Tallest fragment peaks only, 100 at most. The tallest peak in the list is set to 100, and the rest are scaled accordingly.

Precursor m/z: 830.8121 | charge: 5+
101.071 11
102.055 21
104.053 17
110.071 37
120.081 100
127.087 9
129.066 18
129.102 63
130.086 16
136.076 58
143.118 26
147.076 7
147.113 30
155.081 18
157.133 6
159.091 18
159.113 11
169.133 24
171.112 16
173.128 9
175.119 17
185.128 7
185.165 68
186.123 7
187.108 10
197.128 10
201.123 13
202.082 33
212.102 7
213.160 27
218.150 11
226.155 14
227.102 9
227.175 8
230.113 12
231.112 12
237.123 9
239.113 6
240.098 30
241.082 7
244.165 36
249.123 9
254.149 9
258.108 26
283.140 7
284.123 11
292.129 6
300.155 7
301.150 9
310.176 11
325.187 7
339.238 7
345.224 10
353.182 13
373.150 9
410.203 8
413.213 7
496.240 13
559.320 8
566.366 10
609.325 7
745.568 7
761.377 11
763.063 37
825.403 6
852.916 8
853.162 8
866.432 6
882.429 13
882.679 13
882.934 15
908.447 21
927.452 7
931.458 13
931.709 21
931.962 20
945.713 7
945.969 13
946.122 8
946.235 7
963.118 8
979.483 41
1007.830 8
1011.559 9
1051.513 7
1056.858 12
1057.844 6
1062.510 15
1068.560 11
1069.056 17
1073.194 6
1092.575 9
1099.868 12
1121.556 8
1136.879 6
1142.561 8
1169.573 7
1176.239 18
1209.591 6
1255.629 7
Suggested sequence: VLSNVESGFSLKPCALSEIGCHM(+15.99)NIFQHLAFSDVDVAR (about even, 45%); alternatively VLSNVESGFSLKP(+15.99)CALSEIGCHMNIFQHLAFSDVDVAR (less likely, 25%); alternatively VLSNVESGFSLKPCALSEIGCH(+15.99)MNIFQHLAFSDVDVAR (less likely, 20%)
Taxon: Homo sapiens | Neutral mass: 4149.024 Da
Explained peaks, assuming the first: immonium F 120.081 | a2 185.165 | y9 979.483 | immonium H 110.071 | b2 213.160 | immonium E 102.055 | y8 908.447 | y1 175.119 | immonium M 104.053 | y7 761.377 | immonium Q 101.071 | y3 345.224 | SNV internal 301.150 | y10 1092.575 | y5 559.320 | EIG internal 300.155 | SNV-H2O internal 283.140 | LKP internal 339.238 | y15++ 866.432 | y29+++ 1073.194 | b29+++ 1057.844 | SGF internal 292.129

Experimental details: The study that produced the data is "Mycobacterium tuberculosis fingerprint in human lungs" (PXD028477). Species listed for the study: Homo sapiens and Mycobacterium tuberculosis H37Rv. Conditions of this sample: material: exhaled breath condensate; extract: total protein, trypsin digest. For digestion, trypsin was used. The mass spectrometer was Q Exactive HF-X.